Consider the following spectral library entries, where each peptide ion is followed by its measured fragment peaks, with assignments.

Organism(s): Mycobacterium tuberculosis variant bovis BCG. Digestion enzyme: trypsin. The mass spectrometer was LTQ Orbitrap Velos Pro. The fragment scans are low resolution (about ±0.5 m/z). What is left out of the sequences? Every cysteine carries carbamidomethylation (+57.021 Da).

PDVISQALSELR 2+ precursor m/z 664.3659
213.12;13.7 = b2
288.18;12.6 = y2
312.13;34.5 = b3
397.36;15.4 = a4
398.29;3.8
417.32;7.8 = y3
425.38;12.6 = b4
504.31;39.3 = y4
505.31;11.5 = y4 13C
512.33;6.0 = b5
587.07;3.9
598.43;4.6
599.50;3.9
607.47;3.7
613.68;4.2
617.41;31.8 = y5
618.45;7.9 = y5 13C
619.44;4.5
621.09;4.7
622.20;5.5
623.39;3.5
627.49;4.6
628.39;5.9
633.80;4.7
636.10;4.4
638.04;6.8
640.45;10.5 = b6
641.50;5.5 = b6 13C
642.68;4.1
643.52;4.8
646.25;11.1
647.20;12.3
649.01;10.2
650.08;9.2
652.69;5.6
654.73;10.3
655.53;32.9 = precursor-H2O++
656.46;4.8
688.50;31.3 = y6
689.47;9.3 = y6 13C
693.38;4.3 = b7-H2O
711.48;13.9 = b7
776.28;4.3
806.73;6.3
807.51;5.5
810.11;3.9
816.46;27.2 = y7
817.46;8.7 = y7 13C
822.50;4.5
823.59;4.9
824.54;11.8 = b8
825.49;6.0 = b8 13C
886.63;5.8
903.52;100.0 = y8
904.59;39.6 = y8 13C
911.66;3.9 = b9
912.60;4.8
1016.58;36.2 = y9
1017.60;13.3 = y9 13C
1040.56;4.8 = b10
1041.57;6.0
1115.69;13.2 = y10
1116.76;5.6 = y10 13C
1153.67;4.2 = b11
P(correct): 99%